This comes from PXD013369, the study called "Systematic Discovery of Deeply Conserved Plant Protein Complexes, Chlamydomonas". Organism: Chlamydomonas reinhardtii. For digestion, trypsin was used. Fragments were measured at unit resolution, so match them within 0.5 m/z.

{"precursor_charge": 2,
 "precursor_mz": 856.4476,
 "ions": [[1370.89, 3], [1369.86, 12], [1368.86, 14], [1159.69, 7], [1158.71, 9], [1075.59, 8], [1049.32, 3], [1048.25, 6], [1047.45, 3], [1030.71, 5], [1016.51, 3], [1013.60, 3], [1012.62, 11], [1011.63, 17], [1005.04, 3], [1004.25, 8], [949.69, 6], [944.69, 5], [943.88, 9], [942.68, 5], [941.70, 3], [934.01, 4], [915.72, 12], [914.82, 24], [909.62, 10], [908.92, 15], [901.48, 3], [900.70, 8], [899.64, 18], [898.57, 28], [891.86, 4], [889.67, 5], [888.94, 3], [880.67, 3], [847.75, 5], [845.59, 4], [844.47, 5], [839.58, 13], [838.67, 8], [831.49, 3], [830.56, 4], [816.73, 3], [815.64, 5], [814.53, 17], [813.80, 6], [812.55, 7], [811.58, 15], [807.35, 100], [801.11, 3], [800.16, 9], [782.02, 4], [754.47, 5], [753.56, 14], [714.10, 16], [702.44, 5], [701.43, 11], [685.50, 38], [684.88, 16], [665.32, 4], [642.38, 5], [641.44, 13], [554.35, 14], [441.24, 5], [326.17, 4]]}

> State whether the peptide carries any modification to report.
Yes. Mods: acetylation on the N-terminus.

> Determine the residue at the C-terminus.
Arginine (R).

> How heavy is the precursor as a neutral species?
The expression (m/z − 1.00728) × 2 evaluates to 1710.881 Da.

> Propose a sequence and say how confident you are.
{"[Acetyl]-ATEPLFISGISHIER": 0.99}

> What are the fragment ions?
mz,ion
326.17,b3-H2O
441.24,b4
554.35,y4 or b5
641.44,y5
642.38,y5 13C
684.88,y12++
701.43,b6
702.44,b6 13C
754.47,y6
800.16,y14++
811.58,y7
812.55,y7 13C
814.53,b7
815.64,b7 13C
880.67,y8-H2O
898.57,y8
899.64,y8 13C
1011.63,y9
1012.62,y9 13C
1158.71,y10 or b11
1368.86,y12
1369.86,y12 13C